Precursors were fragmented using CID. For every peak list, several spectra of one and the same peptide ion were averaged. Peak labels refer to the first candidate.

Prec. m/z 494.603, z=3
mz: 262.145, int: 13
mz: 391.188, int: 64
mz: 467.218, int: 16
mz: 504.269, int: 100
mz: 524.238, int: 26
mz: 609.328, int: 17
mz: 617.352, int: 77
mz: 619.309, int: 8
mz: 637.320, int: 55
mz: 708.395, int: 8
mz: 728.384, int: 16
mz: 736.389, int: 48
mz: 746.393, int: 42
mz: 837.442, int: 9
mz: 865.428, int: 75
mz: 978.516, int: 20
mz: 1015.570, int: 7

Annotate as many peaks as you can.
262.145 is y2+ +SR | 391.188 is y3+ +E | 504.269 is y4+ +L | 617.352 is y5+ +L | 746.393 is y6+ +E | 1015.570 is y9+ +GLV | 467.218 is b4+ | 524.238 is b5+ +G | 637.320 is b6+ +L | 736.389 is b7+ +V | 865.428 is b8+ +E | 978.516 is b9+ +L | 728.384 is y6-H2O+ | 619.309 is b6-H2O+ | 609.328 is a6+ | 708.395 is a7+ | 837.442 is a8+

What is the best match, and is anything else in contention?
SEIHGLVELLESR, very high

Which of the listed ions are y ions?
y2, y3, y4, y5, y6 and y9.

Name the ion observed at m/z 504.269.
It is y4+ at m/z 504.269: the last 4 residues (LESR), charge 1+.

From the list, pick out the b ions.
b4, b5, b6, b7, b8 and b9.